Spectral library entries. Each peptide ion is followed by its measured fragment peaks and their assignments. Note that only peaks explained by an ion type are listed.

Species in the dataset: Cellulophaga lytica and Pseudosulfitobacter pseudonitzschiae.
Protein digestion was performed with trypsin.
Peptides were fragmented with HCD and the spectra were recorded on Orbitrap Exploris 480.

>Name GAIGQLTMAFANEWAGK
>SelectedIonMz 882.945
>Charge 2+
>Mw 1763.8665
120.081 <10%> <immonium F>
129.102 <12%> <y(1)-H2O>
147.113 <11%> <y(1)>
186.087 <36%> <internal GQ>
204.135 <24%> <y(2)>
242.150 <25%> <b(3)>
275.172 <28%> <y(3)>
299.172 <53%> <b(4)>
399.237 <12%> <a(5)>
410.204 <22%> <b(5)-NH3>
427.230 <27%> <b(5)>
461.251 <41%> <y(4)>
512.321 <10%> <a(6)>
523.292 <12%> <b(6)-NH3>
540.315 <14%> <b(6)>
590.292 <19%> <y(5)>
704.339 <31%> <y(6)>
754.388 <10%> <b(8)-H2O>
775.375 <47%> <y(7)>
922.445 <67%> <y(8)>
993.480 <80%> <y(9)>
1124.521 <60%> <y(10)>
1225.569 <100%> <y(11)>
1338.652 <46%> <y(12)>
1523.731 <16%> <y(14)>
1524.737 <16%> <y(14)+i>
Confidence: 0.99